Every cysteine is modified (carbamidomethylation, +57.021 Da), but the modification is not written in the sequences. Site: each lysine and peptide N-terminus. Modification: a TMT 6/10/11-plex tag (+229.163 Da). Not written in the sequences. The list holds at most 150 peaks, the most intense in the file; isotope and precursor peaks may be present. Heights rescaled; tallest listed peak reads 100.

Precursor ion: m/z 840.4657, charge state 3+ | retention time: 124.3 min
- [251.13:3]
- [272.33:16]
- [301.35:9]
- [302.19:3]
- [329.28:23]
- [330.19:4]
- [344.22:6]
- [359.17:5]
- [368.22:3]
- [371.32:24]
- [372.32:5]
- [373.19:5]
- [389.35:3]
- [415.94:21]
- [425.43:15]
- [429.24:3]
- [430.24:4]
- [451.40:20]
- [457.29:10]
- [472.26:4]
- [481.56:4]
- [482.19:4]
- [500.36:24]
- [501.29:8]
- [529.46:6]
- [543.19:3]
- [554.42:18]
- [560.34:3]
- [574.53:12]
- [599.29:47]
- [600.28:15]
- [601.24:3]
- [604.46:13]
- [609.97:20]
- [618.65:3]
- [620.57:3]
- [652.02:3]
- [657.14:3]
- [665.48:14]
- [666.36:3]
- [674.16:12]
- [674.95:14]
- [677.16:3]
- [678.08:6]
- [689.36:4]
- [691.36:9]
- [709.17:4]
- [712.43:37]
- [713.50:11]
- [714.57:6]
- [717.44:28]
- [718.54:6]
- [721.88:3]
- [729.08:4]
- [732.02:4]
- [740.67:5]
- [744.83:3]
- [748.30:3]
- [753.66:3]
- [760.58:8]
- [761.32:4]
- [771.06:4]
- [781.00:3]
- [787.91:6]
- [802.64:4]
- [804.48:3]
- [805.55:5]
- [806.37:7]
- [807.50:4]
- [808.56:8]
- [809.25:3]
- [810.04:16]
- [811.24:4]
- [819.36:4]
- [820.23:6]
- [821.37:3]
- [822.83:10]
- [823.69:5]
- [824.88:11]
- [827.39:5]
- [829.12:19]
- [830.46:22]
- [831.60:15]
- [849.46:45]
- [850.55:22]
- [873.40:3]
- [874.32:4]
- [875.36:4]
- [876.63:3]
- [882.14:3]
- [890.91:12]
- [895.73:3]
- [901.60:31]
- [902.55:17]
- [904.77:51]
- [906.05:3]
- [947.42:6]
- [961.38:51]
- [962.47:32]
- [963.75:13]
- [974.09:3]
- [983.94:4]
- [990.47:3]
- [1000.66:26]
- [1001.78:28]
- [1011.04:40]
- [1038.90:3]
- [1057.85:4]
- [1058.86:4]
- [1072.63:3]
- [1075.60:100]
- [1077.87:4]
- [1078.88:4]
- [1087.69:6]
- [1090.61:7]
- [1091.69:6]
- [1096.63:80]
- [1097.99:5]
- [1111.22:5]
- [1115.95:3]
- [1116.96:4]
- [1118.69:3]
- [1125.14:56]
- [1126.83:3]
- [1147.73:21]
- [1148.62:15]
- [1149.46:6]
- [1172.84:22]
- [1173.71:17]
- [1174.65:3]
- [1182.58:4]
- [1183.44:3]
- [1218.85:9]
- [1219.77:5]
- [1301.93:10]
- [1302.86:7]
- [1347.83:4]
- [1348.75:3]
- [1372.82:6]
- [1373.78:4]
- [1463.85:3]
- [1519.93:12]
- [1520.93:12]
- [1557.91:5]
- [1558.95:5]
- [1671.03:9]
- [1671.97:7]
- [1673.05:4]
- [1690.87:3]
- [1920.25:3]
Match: VPQYLAVGDEAGQLHLVEVPR, probability 0.99
Modifications: only the fixed ones
Formula: C111[13C]4H184N29[15N]O33
Monoisotopic mass: 2518.3747 Da
Intensity explained: 53%
Cleavages seen: 18 of 20
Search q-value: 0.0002
From protein: Dynein intermediate chain 2 (PAPYR_2224, A0ABQ8UPV8)
Location: 560-580
Taxon: Paratrimastix pyriformis
Order not shown by the fragments: P2-Q3, P20-R21
Assignments: 272.33 (y2+), 371.32 (y3+), 500.36 (y4+), 599.29 (y5+), 712.43 (y6+), 849.46 (y7+), 425.43 (y7++), 1090.61 (y9+), 1147.73 (y10+), 574.53 (y10++), 1218.85 (y11+), 609.97 (y11++), 1347.83 (y12+), 732.02 (y13++), 1519.93 (y14+), 760.58 (y14++), 810.04 (y15++), 329.28 (b1+), 554.42 (b3+), 717.44 (b4+), 830.46 (b5+), 415.94 (b5++), 901.60 (b6+), 451.40 (b6++), 1000.66 (b7+), 1372.82 (b11+), 1557.91 (b13+), 1671.03 (b14+), 904.77 (b15++), 961.38 (b16++), 1011.04 (b17++), 1072.63 (y9-H2O+), 665.48 (y12-H2O++), 1001.78 (b17-H2O++), 301.35 (a1+), 372.32 (y3+ M+1), 501.29 (y4+ M+1), 600.28 (y5+ M+1), 713.50 (y6+ M+1), 718.54 (b4+ M+1), 831.60 (b5+ M+1), 850.55 (y7+ M+1), 902.55 (b6+ M+1), 1148.62 (y10+ M+1), 1219.77 (y11+ M+1), 1348.75 (y12+ M+1), 1373.78 (b11+ M+1), 1520.93 (y14+ M+1), 1558.95 (b13+ M+1)

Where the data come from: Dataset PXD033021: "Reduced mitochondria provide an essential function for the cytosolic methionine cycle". The sample was sourced from Paratrimastix pyriformis. Experimental condition: material: cells; tmt channels: differential centrifugation subcellular fractions (LOPIT). Proteins were proteolysed with trypsin. The peptide ions were fragmented by CID; the mass spectrometer was Orbitrap Fusion. The fragment scans are low resolution (about ±0.5 m/z).